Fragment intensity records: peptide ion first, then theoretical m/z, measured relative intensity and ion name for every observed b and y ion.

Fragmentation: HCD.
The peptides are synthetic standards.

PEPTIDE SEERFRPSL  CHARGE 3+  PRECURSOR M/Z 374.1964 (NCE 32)
(132.102,28) y1
(217.082,19) b2
(219.134,8) y2
(316.187,24) y3
(388.232,24) y6++
(403.201,17) b6++
(451.728,45) b7++
(452.754,100) y7++
(517.275,98) y8++
(619.356,31) y5

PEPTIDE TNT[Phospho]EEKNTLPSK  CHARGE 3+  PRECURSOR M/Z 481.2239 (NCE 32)
(147.113,20) y1
(166.102,5) y3++
(216.098,14) b2
(234.145,20) y2
(331.198,100) y3
(394.237,4) y7++
(397.112,3) b3
(444.282,11) y4
(523.280,3) y9++
(545.329,9) y5
(659.372,13) y6
(787.467,4) y7
(916.510,5) y8
(998.383,3) b8
(1045.552,2) y9

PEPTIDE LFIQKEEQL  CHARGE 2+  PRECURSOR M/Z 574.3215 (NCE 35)
(132.102,15) y1
(260.160,7) y2
(261.160,100) b2
(374.244,7) b3
(387.703,1) y6++
(444.245,5) y7++
(444.745,2) b7++
(502.302,3) b4
(518.246,1) y4
(646.341,63) y5
(759.440,7) b6
(774.399,36) y6
(887.483,45) y7
(888.483,25) b7
(1016.541,4) b8
(1034.552,9) y8

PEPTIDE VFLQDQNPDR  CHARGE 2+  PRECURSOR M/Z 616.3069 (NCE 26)
(175.119,13) y1
(247.144,87) b2
(290.146,5) y2
(360.228,23) b3
(387.199,33) y3
(436.696,20) y7++
(488.287,5) b4
(493.239,61) y8++
(501.242,22) y4
(566.773,19) y9++
(603.314,7) b5
(629.300,18) y5
(731.372,4) b6
(744.327,66) y6
(845.415,4) b7
(872.386,86) y7
(985.470,100) y8
(1132.538,8) y9

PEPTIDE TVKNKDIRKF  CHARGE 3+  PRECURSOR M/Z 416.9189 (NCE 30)
(166.086,21) y1
(201.123,13) b2
(282.187,66) y4++
(450.282,10) y3
(460.769,27) y7++
(524.817,100) y8++
(563.366,26) y4
(574.351,22) y9++
(678.393,16) y5
(686.383,12) b6
(806.488,8) y6
(920.531,17) y7

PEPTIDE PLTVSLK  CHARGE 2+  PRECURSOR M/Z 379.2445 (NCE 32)
(147.113,71) y1
(211.144,37) b2
(260.197,37) y2
(312.192,20) b3
(347.229,90) y3
(411.260,4) b4
(446.297,25) y4
(498.292,5) b5
(547.345,100) y5
(660.429,67) y6